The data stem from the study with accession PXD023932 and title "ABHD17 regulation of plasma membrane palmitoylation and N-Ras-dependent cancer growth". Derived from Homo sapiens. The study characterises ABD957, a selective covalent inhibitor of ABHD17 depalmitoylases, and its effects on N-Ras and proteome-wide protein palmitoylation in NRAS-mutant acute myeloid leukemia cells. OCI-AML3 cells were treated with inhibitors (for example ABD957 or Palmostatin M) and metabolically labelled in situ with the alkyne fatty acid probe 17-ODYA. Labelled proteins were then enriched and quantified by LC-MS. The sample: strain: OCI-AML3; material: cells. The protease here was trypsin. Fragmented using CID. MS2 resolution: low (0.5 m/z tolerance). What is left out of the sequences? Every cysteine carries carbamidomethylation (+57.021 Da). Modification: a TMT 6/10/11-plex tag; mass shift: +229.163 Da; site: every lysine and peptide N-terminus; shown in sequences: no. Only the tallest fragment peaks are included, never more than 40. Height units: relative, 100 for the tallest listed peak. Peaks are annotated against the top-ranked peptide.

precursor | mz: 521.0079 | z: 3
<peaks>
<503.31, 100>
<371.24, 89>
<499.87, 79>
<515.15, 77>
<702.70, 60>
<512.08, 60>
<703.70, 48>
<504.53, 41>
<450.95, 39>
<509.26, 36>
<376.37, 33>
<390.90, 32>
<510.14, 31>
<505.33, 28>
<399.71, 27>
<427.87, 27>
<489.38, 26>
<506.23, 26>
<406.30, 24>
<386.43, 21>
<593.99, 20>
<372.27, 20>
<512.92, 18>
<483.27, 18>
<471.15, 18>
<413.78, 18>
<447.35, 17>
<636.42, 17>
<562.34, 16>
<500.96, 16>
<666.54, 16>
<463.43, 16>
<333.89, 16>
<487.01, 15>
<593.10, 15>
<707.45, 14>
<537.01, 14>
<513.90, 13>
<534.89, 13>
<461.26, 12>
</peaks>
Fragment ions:
376.37,y1
386.43,b3++
450.95,b4++
515.15,prec-H2O+++
562.34,y2
Proposed peptides: {"KLAEVWK": "85%"}
Monoisotopic mass: 1560.0008 Da
Matched intensity: 15%
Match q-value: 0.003
Protein: HMG domain-containing protein 4 (HMGXB4, Q9UGU5)
Protein's organism: Homo sapiens